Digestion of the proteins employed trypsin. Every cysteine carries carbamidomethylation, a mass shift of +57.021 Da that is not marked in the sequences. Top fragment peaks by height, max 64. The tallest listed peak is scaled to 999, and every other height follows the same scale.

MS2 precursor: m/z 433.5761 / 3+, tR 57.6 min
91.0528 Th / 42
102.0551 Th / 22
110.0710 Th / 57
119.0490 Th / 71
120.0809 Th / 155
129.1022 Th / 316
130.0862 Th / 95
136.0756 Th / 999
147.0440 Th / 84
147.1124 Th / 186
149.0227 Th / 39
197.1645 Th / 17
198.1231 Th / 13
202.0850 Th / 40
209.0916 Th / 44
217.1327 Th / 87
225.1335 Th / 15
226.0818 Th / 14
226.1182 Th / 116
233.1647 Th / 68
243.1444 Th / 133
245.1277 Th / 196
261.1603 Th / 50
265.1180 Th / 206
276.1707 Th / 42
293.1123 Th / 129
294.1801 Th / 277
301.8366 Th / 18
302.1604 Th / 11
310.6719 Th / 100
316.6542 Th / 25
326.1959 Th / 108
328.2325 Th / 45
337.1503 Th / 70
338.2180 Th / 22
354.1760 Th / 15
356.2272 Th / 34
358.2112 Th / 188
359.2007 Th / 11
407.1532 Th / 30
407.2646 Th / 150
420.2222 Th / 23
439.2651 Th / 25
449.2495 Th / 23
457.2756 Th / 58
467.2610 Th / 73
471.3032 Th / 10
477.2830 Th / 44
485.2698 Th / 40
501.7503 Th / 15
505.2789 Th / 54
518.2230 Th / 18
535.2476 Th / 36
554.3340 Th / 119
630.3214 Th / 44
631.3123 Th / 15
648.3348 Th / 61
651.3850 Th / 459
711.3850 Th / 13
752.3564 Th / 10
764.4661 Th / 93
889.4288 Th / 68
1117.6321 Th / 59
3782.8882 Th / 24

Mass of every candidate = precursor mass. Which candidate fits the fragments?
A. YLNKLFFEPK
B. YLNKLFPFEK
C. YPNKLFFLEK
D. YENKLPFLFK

D. Matched fragment ions of the b and y series: 1 for A, 1 for B, 1 for C and 11 for D.

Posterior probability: 99%
Fragment annotation: 102.0551 = immonium E | 120.0809 = immonium F | 129.1022 = y1-H2O | 130.0862 = y1-NH3 | 136.0756 = immonium Y | 147.1124 = y1 | 217.1327 = int(PF-CO) | 233.1647 = int(FL-CO) | 243.1444 = int(NK) | 245.1277 = int(PF) | 261.1603 = int(FL) | 265.1180 = a2 | 276.1707 = y2-H2O | 293.1123 = b2 | 294.1801 = y2 | 326.1959 = y5^2+ | 356.2272 = int(NKL) | 358.2112 = int(LPF) | 407.1532 = b3 | 407.2646 = y3 | 485.2698 = int(ENKL) | 505.2789 = int(PFLF) | 518.2230 = b4-NH3 | 535.2476 = b4 | 554.3340 = y4 | 630.3214 = b5-H2O | 631.3123 = b5-NH3 | 648.3348 = b5 | 651.3850 = y5 | 764.4661 = y6 | 1117.6321 = y9-H2O